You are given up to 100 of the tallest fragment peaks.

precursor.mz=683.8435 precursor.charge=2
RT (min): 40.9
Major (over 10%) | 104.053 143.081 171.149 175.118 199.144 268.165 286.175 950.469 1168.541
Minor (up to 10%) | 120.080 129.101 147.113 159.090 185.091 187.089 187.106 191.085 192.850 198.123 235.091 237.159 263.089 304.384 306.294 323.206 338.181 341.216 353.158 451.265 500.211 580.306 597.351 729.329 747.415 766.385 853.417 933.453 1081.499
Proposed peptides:
1) VVSMPSWELYR | 0.99
Modifications: none
Elemental formula: C63H95N15O17S
Error: -1.9 ppm
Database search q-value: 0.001
Stretches of unproven order: none
Identified fragments:
imm(M): 104.05
imm(W): 159.09
a2: 171.15
y1: 175.12
int. PS: 185.09
int. VS: 187.11
b2: 199.14
b3-H2O: 268.17
b3: 286.18
y2: 338.18
y3: 451.27
int. PSWE: 500.21
y4: 580.31
y5: 766.39
y6: 853.42
y7: 950.47
y9: 1168.54

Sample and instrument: Sample organism: Prorocentrum donghaiense. Sample conditions: material: cells (field phytoplankton); setting: coastal sea, dinoflagellate bloom area; extract: tryptic peptides, high-pH reversed-phase fraction. Proteins were proteolysed with trypsin. Fragmentation by HCD; spectra measured on Q Exactive HF.